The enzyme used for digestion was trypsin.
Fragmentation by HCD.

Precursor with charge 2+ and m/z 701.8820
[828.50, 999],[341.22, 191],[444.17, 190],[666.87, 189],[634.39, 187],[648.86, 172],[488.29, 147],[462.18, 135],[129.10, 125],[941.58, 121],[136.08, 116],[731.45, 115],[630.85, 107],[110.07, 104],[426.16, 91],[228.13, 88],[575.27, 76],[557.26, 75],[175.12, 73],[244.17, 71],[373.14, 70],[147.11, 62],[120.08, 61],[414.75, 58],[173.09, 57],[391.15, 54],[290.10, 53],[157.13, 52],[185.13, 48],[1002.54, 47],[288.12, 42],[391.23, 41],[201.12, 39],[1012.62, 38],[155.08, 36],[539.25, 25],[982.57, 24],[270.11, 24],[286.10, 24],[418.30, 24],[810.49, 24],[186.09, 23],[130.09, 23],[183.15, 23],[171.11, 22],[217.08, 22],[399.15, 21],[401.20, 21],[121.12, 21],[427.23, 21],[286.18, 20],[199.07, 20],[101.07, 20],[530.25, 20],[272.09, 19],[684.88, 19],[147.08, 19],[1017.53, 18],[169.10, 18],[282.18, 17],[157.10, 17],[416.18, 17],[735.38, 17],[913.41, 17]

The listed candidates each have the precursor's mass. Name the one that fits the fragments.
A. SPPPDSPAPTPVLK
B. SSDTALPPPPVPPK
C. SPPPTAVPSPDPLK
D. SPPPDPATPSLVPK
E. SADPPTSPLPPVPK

The answer is B.

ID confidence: 0.99
Ions assigned:
129.10 → y1-H2O
130.09 → y1-NH3
147.08 → a2
147.11 → y1
155.08 → internal TA-H2O
157.13 → internal AL-CO
173.09 → internal TA
185.13 → internal AL
199.07 → internal DT-H2O
217.08 → internal DT
244.17 → y2
270.11 → internal DTA-H2O
272.09 → b3-H2O
282.18 → internal ALP
286.18 → internal TAL
288.12 → internal DTA
290.10 → b3
341.22 → y3
373.14 → b4-H2O
391.15 → b4
391.23 → internal PPPV
401.20 → internal DTAL
414.75 → y8^2+
444.17 → b5-H2O
462.18 → b5
488.29 → internal PPPPV
557.26 → b6-H2O
575.27 → b6
634.39 → y6
731.45 → y7
828.50 → y8
941.58 → y9
1012.62 → y10